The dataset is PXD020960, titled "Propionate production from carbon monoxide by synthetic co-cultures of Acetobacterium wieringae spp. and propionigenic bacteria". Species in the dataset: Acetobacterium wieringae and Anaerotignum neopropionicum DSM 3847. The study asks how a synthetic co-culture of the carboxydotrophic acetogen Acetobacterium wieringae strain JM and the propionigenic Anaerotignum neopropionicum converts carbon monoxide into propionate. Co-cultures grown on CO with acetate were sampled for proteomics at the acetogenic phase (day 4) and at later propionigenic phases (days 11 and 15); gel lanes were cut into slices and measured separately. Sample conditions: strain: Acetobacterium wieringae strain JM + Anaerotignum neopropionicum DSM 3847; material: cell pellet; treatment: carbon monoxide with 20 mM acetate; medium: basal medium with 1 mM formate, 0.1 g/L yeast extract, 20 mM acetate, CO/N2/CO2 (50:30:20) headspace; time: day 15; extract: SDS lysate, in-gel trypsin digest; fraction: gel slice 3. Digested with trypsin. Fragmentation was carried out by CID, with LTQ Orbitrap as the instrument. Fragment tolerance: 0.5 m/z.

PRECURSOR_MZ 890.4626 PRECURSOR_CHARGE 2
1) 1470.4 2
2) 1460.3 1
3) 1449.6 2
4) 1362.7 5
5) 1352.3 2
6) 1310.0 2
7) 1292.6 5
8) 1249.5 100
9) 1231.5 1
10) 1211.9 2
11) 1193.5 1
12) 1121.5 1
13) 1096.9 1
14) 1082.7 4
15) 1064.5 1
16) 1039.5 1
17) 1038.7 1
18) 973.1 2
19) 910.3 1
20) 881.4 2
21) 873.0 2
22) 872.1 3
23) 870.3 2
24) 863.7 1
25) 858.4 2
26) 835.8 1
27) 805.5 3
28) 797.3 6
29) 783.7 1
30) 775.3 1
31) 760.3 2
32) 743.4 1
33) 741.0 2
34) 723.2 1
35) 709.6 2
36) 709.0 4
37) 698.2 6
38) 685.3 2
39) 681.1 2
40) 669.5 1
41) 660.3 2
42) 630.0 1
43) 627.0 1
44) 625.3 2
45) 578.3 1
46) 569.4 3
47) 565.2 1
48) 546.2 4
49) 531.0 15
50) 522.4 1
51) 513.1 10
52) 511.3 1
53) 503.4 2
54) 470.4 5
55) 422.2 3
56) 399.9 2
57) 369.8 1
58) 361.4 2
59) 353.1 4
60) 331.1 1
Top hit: VAC(cam)SIPLEIVEVC(cam)YK (0.90)
Intensity explained: 67%
Bonds covered: 7 of 14
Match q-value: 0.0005
Protein match: Cyclodeaminase/cyclohydrolase family protein (fchA, A0A1F2PCK9)
Taxon: Acetobacterium wieringae
Observed mass: 1778.911 Da
Residues whose order the peaks leave open: V1-A2, C3-S4, P6-I9, C13-K15
Peak labels:
m/z 470.4: y3
m/z 569.4: y4
m/z 698.2: y5
m/z 797.3: y6
m/z 1249.5: y10
m/z 1362.7: y11
m/z 805.5: y13^2
m/z 531.0: b5
m/z 1082.7: b10
m/z 513.1: b5-H2O
m/z 1292.6: b12-H2O
m/z 503.4: a5
m/z 881.4: parent-H2O^2